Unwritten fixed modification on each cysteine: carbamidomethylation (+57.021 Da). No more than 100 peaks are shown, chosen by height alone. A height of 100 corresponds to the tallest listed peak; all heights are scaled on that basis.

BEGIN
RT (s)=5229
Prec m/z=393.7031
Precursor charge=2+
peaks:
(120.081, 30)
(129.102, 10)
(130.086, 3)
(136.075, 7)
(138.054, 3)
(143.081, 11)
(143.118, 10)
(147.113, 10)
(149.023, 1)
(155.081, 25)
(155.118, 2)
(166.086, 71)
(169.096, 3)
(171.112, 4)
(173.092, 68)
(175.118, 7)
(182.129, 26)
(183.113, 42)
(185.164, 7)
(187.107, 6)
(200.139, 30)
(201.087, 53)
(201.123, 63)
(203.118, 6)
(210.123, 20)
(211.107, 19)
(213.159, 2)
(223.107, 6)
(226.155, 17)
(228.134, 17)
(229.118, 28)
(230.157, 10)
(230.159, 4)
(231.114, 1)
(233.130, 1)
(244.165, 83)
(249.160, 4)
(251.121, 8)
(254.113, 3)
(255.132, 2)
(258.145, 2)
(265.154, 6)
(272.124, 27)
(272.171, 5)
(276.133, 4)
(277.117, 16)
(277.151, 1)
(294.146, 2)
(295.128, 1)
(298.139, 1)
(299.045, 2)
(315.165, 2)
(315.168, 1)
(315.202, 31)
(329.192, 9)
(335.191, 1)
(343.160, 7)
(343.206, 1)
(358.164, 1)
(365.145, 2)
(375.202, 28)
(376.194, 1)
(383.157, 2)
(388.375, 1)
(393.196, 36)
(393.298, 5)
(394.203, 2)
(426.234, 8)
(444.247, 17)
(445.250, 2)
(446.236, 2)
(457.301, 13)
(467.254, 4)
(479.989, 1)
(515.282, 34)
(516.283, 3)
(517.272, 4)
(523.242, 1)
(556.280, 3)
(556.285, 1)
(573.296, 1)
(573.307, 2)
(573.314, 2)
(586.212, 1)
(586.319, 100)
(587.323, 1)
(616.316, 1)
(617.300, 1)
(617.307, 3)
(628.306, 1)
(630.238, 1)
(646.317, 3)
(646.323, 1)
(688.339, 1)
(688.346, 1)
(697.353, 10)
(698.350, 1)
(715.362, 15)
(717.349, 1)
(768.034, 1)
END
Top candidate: AEAAEAPK 0.99
Molecular formula: C33H55N9O13 | Monoisotopic mass: 785.3919 Da | Mass error: -0.4 ppm | Cleavages seen: 7 of 7 | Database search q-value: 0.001 | From protein: Small ribosomal subunit protein uS2 (rpsB, A0A0V8RT35) | Measured neutral mass: 785.392 Da | Cleavage: one end was not made by the enzyme
Interpreted peaks:
y(1)	147.113
y(2)	244.165
y(3)	315.202
y(4)	444.247
y(5)	515.282
y(5)^2	258.145
y(6)	586.319
y(7)	715.362
b(2)	201.087
b(3)	272.124
b(4)	343.160
y(1)-H2O	129.102
y(1)-NH3	130.086
y(2)-H2O	226.155
y(4)-H2O	426.234
y(7)-H2O	697.353
b(3)-H2O	254.113
a(2)	173.092
a(4)	315.165
internal AA	143.081
internal AP	169.096
internal EAP	298.139
y(4) isotope	445.250
y(5) isotope	516.283
y(6) isotope	587.323
y(7)-H2O isotope	698.350

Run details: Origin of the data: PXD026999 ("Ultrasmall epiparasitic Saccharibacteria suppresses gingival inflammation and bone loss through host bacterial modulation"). Taxon: Schaalia odontolytica. Conditions of this sample: material: cell wall; medium: brain heart infusion (BHI) broth; time: 24 h growth; extract: mutanolysin-released cell wall proteins. The digesting enzyme was trypsin. The instrument used was Orbitrap Fusion.